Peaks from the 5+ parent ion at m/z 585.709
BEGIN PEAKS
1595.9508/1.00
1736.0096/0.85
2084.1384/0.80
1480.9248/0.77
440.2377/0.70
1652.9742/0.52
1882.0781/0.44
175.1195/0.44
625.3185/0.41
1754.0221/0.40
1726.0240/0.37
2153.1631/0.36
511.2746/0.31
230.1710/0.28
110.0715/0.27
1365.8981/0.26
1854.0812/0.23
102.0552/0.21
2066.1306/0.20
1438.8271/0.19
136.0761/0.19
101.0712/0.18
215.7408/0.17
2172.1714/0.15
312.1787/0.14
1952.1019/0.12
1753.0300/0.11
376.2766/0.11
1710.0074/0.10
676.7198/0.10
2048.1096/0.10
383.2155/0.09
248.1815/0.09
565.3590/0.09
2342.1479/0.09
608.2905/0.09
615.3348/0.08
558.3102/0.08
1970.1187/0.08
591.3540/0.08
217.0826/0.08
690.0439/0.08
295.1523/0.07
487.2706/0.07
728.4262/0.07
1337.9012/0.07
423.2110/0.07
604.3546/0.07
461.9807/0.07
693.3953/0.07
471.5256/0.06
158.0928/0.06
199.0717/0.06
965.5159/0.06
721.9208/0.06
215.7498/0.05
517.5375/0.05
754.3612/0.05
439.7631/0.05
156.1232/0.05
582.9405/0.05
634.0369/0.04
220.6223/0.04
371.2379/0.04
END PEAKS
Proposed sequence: (+229.16)-LK(+229.16)GNK(+229.16)HDDGTQSDSENAGAHR
Conf.: 99%
Competing matches: n/a
Elemental formula: C112[13C]12H201N36[15N]3O42
Share of listed intensity explained: 79%
Protein match: Centrosomal protein of 170 kDa (CEP170, Q5SW79)
Residues: 368-388
Taxon: Homo sapiens
Peak identities: 1595.9508 [b8] | 1736.0096 [b10-H2O] | 2084.1384 [b13] | 1480.9248 [b7] | 440.2377 [y4] | 1652.9742 [b9] | 1882.0781 [b11] | 175.1195 [y1] | 625.3185 [y6] | 1754.0221 [b10] | 1726.0240 [a10] | 2153.1631 [b14-H2O] | 511.2746 [y5] | 230.1710 [tag ion] | 110.0715 [Imm-H] | 1365.8981 [b6] | 1854.0812 [a11] | 102.0552 [Imm-E] | 2066.1306 [b13-H2O] | 101.0712 [Imm-Q] | 312.1787 [y2] | 1952.1019 [b12-NH3] | 383.2155 [y3] | 608.2905 [y6-NH3] | 217.0826 [internal SE] | 295.1523 [y2-NH3] | 1337.9012 [a6] | 423.2110 [y4-NH3] | 158.0928 [y1-NH3] | 199.0717 [internal SE-H2O] | 754.3612 [y7] | 220.6223 [y4++]

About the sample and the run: The sample analysed here came from Homo sapiens. Sample conditions: strain: iPSC line with NKX2-1 GFP and SFTPC tdTomato reporters; material: iPSC-derived alveolar epithelial type 2 cells; genotype: doxycycline-inducible KRAS G12D in AAVS1; extract: whole proteome; tmt mix: doxycycline vs vehicle. Protease for the digest: trypsin. Spectra from Q Exactive HF-X. Note that fragments of known charge are reported as if singly charged.